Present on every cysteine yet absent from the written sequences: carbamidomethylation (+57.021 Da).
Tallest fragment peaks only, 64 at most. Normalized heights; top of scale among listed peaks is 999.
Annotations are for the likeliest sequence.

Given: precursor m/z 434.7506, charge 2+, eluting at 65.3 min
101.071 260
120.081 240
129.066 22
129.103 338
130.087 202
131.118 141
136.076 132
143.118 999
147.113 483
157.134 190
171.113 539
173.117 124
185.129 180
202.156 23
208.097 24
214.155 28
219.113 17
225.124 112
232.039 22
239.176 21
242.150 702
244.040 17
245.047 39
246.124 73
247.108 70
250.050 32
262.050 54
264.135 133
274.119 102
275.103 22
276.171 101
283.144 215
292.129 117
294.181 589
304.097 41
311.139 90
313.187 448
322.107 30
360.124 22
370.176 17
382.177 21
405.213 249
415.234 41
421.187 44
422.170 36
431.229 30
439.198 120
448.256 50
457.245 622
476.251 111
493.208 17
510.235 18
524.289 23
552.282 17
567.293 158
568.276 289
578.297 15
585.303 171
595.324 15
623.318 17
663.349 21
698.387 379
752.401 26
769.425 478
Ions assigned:
- y(1), 147.113
- y(2), 294.181
- y(3), 457.245
- y(4), 585.303
- y(5), 698.387
- y(6), 769.425
- b(2), 171.113
- y(1)-H2O, 129.103
- y(1)-NH3, 130.087
- y(2)-H2O, 276.171
- y(4)-H2O, 567.293
- y(4)-NH3, 568.276
- y(6)-NH3, 752.401
- a(2), 143.118
- int AL-CO, 157.134
- int AL, 185.129
- int LQ-CO, 214.155
- int LQ, 242.150
- int QY-CO, 264.135
- int YF-CO, 283.144
- int QY, 292.129
- int YF, 311.139
- int ALQ, 313.187
- int LQY, 405.213
- int QYF, 439.198
- int ALQY, 476.251
- int LQYF, 552.282
- Q immonium, 101.071
- F immonium, 120.081
- Y immonium, 136.076
Ranked matches: {"VALQYFK": "firm, 99%"}
Calculated mass: 867.4854 Da; Cleavages seen: 6 of 6; Residues whose order the peaks leave open: none

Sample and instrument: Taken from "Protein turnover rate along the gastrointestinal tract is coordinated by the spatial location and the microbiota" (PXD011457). This one is from Mus musculus. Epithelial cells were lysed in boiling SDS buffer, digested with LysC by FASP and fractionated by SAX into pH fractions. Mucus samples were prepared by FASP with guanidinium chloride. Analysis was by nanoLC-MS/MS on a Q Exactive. Experimental condition: fraction: SAX fraction pH 11. Fragment ions were generated by HCD.